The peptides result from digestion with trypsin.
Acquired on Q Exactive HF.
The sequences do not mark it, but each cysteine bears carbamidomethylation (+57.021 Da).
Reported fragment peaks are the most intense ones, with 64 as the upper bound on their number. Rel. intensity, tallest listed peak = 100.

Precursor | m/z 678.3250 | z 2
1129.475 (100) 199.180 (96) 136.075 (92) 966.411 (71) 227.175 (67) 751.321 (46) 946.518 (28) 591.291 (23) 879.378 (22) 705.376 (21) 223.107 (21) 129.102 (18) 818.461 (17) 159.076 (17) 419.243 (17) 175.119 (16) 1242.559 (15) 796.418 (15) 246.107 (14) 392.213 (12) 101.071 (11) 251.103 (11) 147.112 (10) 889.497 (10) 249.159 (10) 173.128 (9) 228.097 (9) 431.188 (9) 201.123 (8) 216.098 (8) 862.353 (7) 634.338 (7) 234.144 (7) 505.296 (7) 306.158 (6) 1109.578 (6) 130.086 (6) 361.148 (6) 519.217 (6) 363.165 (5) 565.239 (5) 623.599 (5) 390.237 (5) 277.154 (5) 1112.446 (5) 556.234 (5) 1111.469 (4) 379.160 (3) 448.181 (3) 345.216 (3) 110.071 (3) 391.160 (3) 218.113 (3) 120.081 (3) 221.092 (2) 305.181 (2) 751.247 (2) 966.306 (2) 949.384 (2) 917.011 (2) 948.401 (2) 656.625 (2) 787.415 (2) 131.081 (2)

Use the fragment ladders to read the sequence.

The precursor ion at m/z 678.3250 carries charge 2+, so its neutral mass is 1354.635 Da.

With water plus a proton (19.018) as the starting point, the y ladder from the C-terminus reads:
y1 175.119: +156.101 = R
y2 306.158: +131.039 = M
y3 419.243: +113.085 = L/I
y5 591.291: +172.048 = a gap, perhaps D + G
y6 751.321: +160.030 = C(+57.02)
y7 879.378: +128.057 = Q
y8 966.411: +87.033 = S
y9 1129.475: +163.064 = Y
y10 1242.559: +113.084 = L/I
Taking the last y ion from MH+ leaves 113.08 = L/I

b series, reading in from the N-terminus, initial value a proton (1.007):
b2 227.175: +226.168 = a gap consistent with L/I + L/I
b3 390.237: +163.062 = Y

Combined: LLYSQC{172.048}LMR. These steps give only the mass of each gap. L stands for leucine or isoleucine, which have the same mass.

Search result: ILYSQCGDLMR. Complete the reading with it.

The gap of 172.048 is GD, calculated 172.048.
The whole peptide comes to 1354.637 Da, against 1354.635 measured.

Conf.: 99%
Assignments:
101.071,imm(Q)
136.075,imm(Y)
175.119,y_1
199.180,a_2
216.098,internal SQ
223.107,internal YS-28
227.175,b_2
249.159,internal LY-28
251.103,internal YS
277.154,internal LY
306.158,y_2
361.148,internal YSQ-18
379.160,internal YSQ
390.237,b_3
419.243,y_3
431.188,y_7-18^2+
556.234,y_9-18^2+
565.239,y_9^2+
591.291,y_5
751.321,y_6
862.353,y_7-17
879.378,y_7
948.401,y_8-18
949.384,y_8-17
966.411,y_8
1111.469,y_9-18
1112.446,y_9-17
1129.475,y_9
1242.559,y_10